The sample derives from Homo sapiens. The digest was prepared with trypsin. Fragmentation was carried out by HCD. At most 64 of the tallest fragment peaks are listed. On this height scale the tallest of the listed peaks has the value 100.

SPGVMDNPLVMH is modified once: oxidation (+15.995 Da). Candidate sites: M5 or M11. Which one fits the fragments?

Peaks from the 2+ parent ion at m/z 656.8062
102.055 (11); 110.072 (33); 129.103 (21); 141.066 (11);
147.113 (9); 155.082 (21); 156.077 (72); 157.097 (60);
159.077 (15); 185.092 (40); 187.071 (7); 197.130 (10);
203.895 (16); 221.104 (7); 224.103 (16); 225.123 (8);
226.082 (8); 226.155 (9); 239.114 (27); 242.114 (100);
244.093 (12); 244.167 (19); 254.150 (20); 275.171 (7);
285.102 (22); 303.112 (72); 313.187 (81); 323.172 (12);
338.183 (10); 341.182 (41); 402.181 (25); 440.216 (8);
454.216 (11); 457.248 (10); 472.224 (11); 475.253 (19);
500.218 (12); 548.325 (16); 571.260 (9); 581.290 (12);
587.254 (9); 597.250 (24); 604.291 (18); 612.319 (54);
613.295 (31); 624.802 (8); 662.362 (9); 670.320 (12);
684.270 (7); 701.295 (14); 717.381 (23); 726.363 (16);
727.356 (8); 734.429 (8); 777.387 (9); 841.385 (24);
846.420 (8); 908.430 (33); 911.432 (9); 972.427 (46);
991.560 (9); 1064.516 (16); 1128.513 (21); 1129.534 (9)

It is M11, and not M5, that fits y2 at 303.112, y3 at 402.181 and y5 at 612.319. Assigned site M11: SPGVMDNPLVM(ox)H.

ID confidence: confident, 99%
Explained peaks: 110.072 [H immonium] | 155.082 [PG internal] | 156.077 [y1] | 157.097 [a2] | 185.092 [b2] | 224.103 [b3-H2O] | 239.114 [y2-CH4SO] | 242.114 [b3] | 254.150 [PGV internal] | 285.102 [y2-H2O] | 303.112 [y2] | 313.187 [a4] | 323.172 [b4-H2O] | 338.183 [y3-CH4SO] | 341.182 [b4] | 402.181 [y3] | 440.216 [DNPL internal] | 454.216 [b5-H2O] | 457.248 [PLVM(ox) internal] | 472.224 [b5] | 500.218 [PGVMD internal] | 581.290 [y11-CH4SO 2+] | 587.254 [b6] | 604.291 [y11-H2O 2+] | 612.319 [y5] | 613.295 [y11 2+] | 624.802 [prec-CH4SO 2+] | 662.362 [y6-CH4SO] | 684.270 [b7-NH3] | 701.295 [b7] | 726.363 [y6] | 777.387 [y7-CH4SO] | 841.385 [y7] | 908.430 [y8-CH4SO] | 911.432 [b9] | 972.427 [y8] | 1064.516 [y10-CH4SO] | 1128.513 [y10]